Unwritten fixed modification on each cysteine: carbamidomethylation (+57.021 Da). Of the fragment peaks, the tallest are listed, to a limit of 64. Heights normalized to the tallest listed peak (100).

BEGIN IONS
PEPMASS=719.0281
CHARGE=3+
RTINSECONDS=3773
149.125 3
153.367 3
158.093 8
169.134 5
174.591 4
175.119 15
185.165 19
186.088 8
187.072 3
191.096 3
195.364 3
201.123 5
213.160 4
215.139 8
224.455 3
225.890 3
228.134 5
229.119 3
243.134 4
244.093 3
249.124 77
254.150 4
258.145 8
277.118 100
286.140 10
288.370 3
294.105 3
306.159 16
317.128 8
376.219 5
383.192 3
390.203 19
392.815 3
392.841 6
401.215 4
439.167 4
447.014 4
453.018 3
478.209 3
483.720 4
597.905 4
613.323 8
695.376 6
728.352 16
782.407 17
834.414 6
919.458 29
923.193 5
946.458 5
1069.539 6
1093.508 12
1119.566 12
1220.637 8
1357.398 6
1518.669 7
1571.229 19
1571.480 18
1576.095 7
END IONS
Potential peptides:
#1 FEIVEGLM(ox)TTVHSFTATQK	fairly confident
Elemental formula: C96H151N23O31S | Error: -2.0 ppm | Share of listed intensity explained: 58% | Backbone bonds with an ion: 8 of 18 | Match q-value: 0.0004 | Stretches of unproven order: F1-E2, V4-M8, T10-V11, F14-A16, T17-K19
Identified fragments: 376.219 -> y3 | 695.376 -> y6 | 782.407 -> y7 | 919.458 -> y8 | 1119.566 -> y10 | 1220.637 -> y11 | 277.118 -> b2 | 390.203 -> b3 | 258.145 -> y2-NH3 | 383.192 -> y7-NH3++ | 249.124 -> a2 | 185.165 -> internal IV-CO | 187.072 -> internal EG | 201.123 -> internal TV | 213.160 -> internal IV | 215.139 -> internal EI-CO | 229.119 -> internal VE | 243.134 -> internal EI | 286.140 -> internal VEG

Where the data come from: Sampled organism(s): Schistosoma mansoni. Recorded for this sample: material: esophageal fragment; time: adult, 45 days after mouse infection. The digestion used trypsin.